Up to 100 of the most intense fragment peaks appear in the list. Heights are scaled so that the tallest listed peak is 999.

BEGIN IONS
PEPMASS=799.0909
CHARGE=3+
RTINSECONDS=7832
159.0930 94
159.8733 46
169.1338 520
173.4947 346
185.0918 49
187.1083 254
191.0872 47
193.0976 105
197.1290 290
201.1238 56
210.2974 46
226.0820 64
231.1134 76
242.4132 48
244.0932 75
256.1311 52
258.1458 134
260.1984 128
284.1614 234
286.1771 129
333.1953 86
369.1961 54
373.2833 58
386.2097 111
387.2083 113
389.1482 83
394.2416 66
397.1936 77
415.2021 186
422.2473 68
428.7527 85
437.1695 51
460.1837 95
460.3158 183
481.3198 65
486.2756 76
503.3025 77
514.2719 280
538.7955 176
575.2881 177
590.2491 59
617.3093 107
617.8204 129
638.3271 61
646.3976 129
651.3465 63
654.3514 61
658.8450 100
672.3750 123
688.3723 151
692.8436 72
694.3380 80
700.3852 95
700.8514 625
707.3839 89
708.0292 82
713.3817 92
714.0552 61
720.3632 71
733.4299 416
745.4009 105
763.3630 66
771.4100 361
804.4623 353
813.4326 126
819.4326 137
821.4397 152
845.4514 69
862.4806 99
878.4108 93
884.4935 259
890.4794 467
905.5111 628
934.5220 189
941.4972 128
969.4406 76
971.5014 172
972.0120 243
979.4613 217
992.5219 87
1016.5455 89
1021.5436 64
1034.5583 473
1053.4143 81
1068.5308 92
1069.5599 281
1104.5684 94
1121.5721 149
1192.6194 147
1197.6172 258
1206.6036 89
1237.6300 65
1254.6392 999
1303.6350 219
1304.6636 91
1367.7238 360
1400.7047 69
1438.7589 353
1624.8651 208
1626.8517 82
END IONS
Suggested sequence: SGIPVSMVK[+58.0055]ALGYETASWSLIK
Assignment confidence: 75%
Measured neutral mass: 2394.251 Da
Fragment assignments: imm W = 159.0930; b3 = 258.1458; y2 = 260.1984; internal PVS = 284.1614; y3 = 373.2833; internal PVSM = 415.2021; y4 = 460.3158; internal PVSMV = 514.2719; y5 = 646.3976; y19+++ = 713.3817; y6 = 733.4299; b8 = 771.4100; y7 = 804.4623; y15++ = 862.4806; y8 = 905.5111; y17++ = 971.5014; y9-H2O = 1016.5455; y9 = 1034.5583; b20++ = 1068.5308; y19++ = 1069.5599; y10 = 1197.6172; y11-NH3 = 1237.6300; y11 = 1254.6392; y12 = 1367.7238; y13 = 1438.7589; y14 = 1624.8651

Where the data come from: Taxon: Sus scrofa. Digestion was done with trypsin. Measured on Orbitrap Fusion.